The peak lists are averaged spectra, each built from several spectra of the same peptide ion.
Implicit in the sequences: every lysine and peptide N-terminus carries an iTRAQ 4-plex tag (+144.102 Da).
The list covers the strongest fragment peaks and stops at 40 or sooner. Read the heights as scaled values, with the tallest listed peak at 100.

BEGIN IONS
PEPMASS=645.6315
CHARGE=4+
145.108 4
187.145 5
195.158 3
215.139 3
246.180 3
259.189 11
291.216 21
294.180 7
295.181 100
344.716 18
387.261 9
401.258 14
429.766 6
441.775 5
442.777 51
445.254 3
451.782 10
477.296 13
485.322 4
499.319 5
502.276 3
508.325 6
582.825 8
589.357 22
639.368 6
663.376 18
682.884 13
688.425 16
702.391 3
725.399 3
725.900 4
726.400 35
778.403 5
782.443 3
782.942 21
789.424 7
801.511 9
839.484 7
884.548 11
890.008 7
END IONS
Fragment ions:
m/z 291.216: y(1)
m/z 477.296: y(2)
m/z 663.376: y(3)
m/z 778.403: y(4)
m/z 582.825: y(6)++
m/z 639.368: y(7)++
m/z 682.884: y(8)++
m/z 726.400: y(9)++
m/z 782.942: y(10)++
m/z 839.484: y(11)++
m/z 890.008: y(12)++
m/z 589.357: b(3)
m/z 295.181: b(3)++
m/z 688.425: b(4)
m/z 344.716: b(4)++
m/z 801.511: b(5)
m/z 401.258: b(5)++
m/z 451.782: b(6)++
m/z 508.325: b(7)++
m/z 884.548: b(6)-H2O
m/z 442.777: b(6)-H2O++
m/z 499.319: b(7)-H2O++
m/z 187.145: int(LT-CO)
m/z 215.139: int(LT)
m/z 502.276: int(NKD)
m/z 145.108: cleaved tag
Assignment: KGDVLTLLSSINKDWWK
How sure: very strong
Modified residues: only the fixed ones
Elemental formula: C109[13C]12H195N27[15N]4O30
Share of listed intensity explained: 86%

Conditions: Organism(s): Plasmodium falciparum. Peptide fragmentation: HCD.